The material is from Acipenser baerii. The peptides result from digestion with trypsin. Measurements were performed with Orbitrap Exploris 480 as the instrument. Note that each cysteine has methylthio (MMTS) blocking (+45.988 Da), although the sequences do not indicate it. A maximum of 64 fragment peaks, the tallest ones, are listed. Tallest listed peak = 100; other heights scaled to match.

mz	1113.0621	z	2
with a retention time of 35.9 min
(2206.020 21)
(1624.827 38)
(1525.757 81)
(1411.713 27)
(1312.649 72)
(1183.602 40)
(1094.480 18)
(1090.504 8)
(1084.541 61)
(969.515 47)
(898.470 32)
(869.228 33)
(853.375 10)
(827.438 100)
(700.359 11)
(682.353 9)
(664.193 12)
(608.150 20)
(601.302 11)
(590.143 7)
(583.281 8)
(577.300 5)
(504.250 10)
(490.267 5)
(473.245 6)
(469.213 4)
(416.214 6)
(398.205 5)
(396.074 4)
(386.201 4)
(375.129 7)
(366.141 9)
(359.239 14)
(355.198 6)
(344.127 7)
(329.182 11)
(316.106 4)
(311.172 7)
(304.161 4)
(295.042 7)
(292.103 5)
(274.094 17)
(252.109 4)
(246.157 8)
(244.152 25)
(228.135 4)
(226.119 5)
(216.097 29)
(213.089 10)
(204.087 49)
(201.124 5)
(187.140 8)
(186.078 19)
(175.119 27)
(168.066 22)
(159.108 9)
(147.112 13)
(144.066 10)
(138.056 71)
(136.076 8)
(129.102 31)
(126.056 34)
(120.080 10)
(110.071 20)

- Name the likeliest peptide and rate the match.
  SQLSGQVNVEVDAAPQQDLAR
Assignment confidence: 99%

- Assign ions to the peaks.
  y1	175.119
internal-LS	201.124
b2	216.097
internal-PQ	226.119
internal-QV	228.135
y2	246.157
b3-H2O	311.172
b3	329.182
y3	359.239
internal-QLSG	386.201
b4-H2O	398.205
b4	416.214
b5	473.245
b6-H2O	583.281
b6	601.302
b7-H2O	682.353
b7	700.359
y7	827.438
y8	898.470
y9	969.515
y10	1084.541
y11	1183.602
y12	1312.649
y13	1411.713
y14	1525.757
y15	1624.827

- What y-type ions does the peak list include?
  y1, y2, y3, y7, y8, y9, y10, y11, y12, y13, y14 and y15.

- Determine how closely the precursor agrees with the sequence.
  The expected m/z is 1113.0615, making the error +0.6 ppm.